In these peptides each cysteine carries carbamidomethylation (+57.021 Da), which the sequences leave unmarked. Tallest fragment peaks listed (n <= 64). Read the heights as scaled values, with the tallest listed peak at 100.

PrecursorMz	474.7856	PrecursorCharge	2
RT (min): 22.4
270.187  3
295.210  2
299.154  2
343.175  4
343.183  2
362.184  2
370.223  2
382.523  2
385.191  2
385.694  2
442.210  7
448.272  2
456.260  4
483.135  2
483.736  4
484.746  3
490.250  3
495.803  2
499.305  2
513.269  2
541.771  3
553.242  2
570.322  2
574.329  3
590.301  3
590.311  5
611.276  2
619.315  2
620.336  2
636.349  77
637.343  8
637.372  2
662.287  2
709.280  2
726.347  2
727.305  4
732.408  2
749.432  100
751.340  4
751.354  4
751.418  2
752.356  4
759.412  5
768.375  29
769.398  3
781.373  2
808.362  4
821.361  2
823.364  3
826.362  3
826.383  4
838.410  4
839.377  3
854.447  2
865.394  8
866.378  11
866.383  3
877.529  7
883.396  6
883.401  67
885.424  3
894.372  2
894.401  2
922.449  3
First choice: AKLYLNAR
Match confidence: good, 90%
Runners-up: none
Modifications: none | Molecular formula: C43H73N13O11 | Calculated mass: 947.5553 Da | Precursor error: +1.5 ppm | Cleavages seen: 3 of 7 | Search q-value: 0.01 | Neutral mass: 947.557 Da | Order taken from the database: Y4-R8
Assignments:
270.187  3 "unknown"
295.210  2 "b(3)-H2O"
299.154  2 "unknown"
343.175  4 "y(3)-NH3"
343.183  2 "unknown"
362.184  2 "unknown"
370.223  2 "unknown"
382.523  2 "unknown"
385.191  2 "unknown"
385.694  2 "unknown"
442.210  7 "unknown"
448.272  2 "unknown"
456.260  4 "y(4)-NH3"
483.135  2 "unknown"
483.736  4 "unknown"
484.746  3 "unknown"
490.250  3 "unknown"
495.803  2 "unknown"
499.305  2 "unknown"
513.269  2 "unknown"
541.771  3 "unknown"
553.242  2 "unknown"
570.322  2 "unknown"
574.329  3 "unknown"
590.301  3 "unknown"
590.311  5 "unknown"
611.276  2 "unknown"
619.315  2 "y(5)-NH3"
620.336  2 "unknown"
636.349  77 "y(5)"
637.343  8 "unknown"
637.372  2 "unknown"
662.287  2 "unknown"
709.280  2 "unknown"
726.347  2 "unknown"
727.305  4 "unknown"
732.408  2 "y(6)-NH3"
749.432  100 "y(6)"
751.340  4 "unknown"
751.354  4 "unknown"
751.418  2 "unknown"
752.356  4 "unknown"
759.412  5 "unknown"
768.375  29 "unknown"
769.398  3 "unknown"
781.373  2 "unknown"
808.362  4 "unknown"
821.361  2 "unknown"
823.364  3 "unknown"
826.362  3 "unknown"
826.383  4 "unknown"
838.410  4 "unknown"
839.377  3 "unknown"
854.447  2 "unknown"
865.394  8 "unknown"
866.378  11 "unknown"
866.383  3 "unknown"
877.529  7 "y(7)"
883.396  6 "unknown"
883.401  67 "unknown"
885.424  3 "unknown"
894.372  2 "unknown"
894.401  2 "unknown"
922.449  3 "unknown"

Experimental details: Species of origin: Chryseobacterium nematophagum. Experimental condition: material: culture supernatant (secreted proteins); genotype: wild type; time: overnight culture; extract: TCA precipitation. Digestion: trypsin. The instrument used was timsTOF HT.